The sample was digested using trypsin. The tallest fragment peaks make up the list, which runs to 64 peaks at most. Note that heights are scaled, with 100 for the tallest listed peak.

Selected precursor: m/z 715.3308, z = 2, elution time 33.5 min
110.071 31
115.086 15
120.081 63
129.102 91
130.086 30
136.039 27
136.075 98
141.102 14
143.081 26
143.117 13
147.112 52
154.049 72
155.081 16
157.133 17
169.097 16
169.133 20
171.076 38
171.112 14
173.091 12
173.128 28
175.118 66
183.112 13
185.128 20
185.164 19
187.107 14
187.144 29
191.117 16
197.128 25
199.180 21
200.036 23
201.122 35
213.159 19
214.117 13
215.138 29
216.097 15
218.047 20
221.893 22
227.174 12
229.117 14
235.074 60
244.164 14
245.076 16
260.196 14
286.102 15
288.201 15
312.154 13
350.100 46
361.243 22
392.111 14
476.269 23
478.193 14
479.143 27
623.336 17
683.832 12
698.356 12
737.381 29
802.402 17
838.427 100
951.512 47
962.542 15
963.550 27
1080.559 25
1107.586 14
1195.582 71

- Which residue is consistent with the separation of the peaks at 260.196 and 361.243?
  The gap is 101.047, which matches threonine (T), residue mass 101.048.

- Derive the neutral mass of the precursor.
  Taking the proton mass 1.00728 off the m/z and then multiplying by 2 gives 1428.647 Da.

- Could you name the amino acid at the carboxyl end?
  Residue: lysine (K).

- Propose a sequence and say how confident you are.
  SM(+15.99)DEITNFDTLK
Posterior probability: 99%

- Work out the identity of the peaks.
  147.112: y1; 260.196: y2; 361.243: y3; 476.269: y4; 623.336: y5; 737.381: y6; 838.427: y7; 951.512: y8; 1080.559: y9; 1195.582: y10; 235.074: b2; 350.100: b3; 479.143: b4; 129.102: y1-18; 130.086: y1-17; 171.076: b2-64; 286.102: b3-64; 392.111: internal-M(+15.99)DE; 478.193: internal-TNFD; 120.081: imm(F)

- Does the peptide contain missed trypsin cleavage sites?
  Zero.

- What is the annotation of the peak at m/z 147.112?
  For m/z 147.112, the assignment is y1: the last residue (K), charge 1+.

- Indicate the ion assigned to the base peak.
  The annotation at m/z 838.427 is y7, which stands for the last 7 residues (TNFDTLK), charge 1+.

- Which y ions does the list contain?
  y1, y2, y3, y4, y5, y6, y7, y8, y9 and y10.